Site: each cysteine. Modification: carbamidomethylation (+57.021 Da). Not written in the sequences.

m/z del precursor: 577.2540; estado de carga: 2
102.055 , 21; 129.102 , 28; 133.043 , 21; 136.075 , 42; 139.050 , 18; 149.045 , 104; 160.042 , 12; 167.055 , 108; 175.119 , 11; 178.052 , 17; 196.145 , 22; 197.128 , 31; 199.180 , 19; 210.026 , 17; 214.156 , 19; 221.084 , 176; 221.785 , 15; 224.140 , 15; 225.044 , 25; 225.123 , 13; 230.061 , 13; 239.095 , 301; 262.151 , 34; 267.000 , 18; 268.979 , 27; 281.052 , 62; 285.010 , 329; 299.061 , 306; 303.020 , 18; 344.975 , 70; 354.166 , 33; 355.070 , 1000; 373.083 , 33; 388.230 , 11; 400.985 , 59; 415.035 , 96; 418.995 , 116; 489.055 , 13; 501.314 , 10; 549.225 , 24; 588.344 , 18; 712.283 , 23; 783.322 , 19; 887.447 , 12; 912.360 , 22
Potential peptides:
- QLEAYGDDSR (fairly high, 85%)
Chemical formula: C47H72N14O20; Share of listed intensity explained: 8%; Backbone bonds with an ion: 6 of 9; Measured neutral mass: 1152.493 Da; Order not shown by the fragments: Q1-L2, G6-D8
Annotation: Imm-E = 102.055 | Imm-Y = 136.075 | y1 = 175.119 | a2 = 214.156 | b2-H2O = 224.140 | b2-NH3 = 225.123 | y2 = 262.151 | b3-NH3 = 354.166 | y5 = 549.225 | y6 = 712.283 | y7 = 783.322 | y8 = 912.360

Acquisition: The digesting enzyme was trypsin. The data come from Orbitrap Fusion. Fragment peaks have been charge-reduced to 1+ wherever their charge could be determined.